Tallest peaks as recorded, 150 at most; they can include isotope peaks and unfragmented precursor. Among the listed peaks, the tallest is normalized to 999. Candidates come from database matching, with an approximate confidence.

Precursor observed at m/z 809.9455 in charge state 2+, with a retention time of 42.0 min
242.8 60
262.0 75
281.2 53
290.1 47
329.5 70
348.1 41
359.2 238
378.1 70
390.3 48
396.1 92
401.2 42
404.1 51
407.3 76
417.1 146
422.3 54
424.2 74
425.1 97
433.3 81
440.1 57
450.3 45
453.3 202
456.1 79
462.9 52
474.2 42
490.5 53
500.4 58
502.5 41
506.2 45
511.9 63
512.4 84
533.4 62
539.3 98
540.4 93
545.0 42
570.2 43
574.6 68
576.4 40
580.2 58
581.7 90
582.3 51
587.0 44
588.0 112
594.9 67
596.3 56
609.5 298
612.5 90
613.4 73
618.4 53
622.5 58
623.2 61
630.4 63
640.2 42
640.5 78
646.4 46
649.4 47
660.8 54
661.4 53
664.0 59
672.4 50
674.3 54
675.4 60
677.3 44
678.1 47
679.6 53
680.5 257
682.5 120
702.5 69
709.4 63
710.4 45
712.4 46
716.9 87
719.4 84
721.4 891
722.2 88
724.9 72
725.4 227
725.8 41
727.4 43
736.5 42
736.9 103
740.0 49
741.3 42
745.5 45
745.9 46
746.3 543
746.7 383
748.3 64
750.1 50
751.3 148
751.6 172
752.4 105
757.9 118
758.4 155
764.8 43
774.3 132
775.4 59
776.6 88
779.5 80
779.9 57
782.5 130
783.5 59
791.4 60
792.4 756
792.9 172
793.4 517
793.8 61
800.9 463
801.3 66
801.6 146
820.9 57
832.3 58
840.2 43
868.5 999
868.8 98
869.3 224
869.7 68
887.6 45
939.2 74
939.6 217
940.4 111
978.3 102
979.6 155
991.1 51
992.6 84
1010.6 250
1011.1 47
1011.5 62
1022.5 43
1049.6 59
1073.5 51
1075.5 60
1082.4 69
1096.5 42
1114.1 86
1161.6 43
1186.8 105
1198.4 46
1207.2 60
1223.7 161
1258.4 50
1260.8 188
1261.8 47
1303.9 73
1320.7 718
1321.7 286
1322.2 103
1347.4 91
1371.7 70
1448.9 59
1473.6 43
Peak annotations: y3 (359.2), y4 (474.2), y8 (868.5), y9 (939.6), y10 (1010.6), y13 (1223.7), y13++ (612.5), y14 (1320.7), y15 (1448.9), b4 (396.1), b7 (609.5), b8 (680.5), b14 (1260.8), y10-H2O (992.6), b3-H2O (281.2), b5-NH3 (450.3), b9 or y16-H2O++ (751.6), parent-H2O++ (800.9), b14 isotope (1261.8), y14 isotope (1321.7)
Suggested sequence: VAKPAAAAAPSPLDSPR
Estimated confidence: 99%
Alternatives: -
Modifications: none; Monoisotopic mass: 1617.8839 Da; Bonds covered: 8 of 16; Protein match: Acyltransferase 3 domain-containing protein (AB1Y20_014462, A0AB34IGD9); Residues: 98-114; Organism: Prymnesium parvum; Order not fixed by the main ion series: V1-A2, P10-L13, S15-R17

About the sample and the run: Source organism: Prymnesium parvum. The sample: strain: 12B1; material: lyophilized cell pellet; extract: tryptic peptides (urea/SDS lysate). Proteolysis: trypsin. These are CID spectra acquired on Orbitrap Fusion. MS2 resolution: low (0.5 m/z tolerance).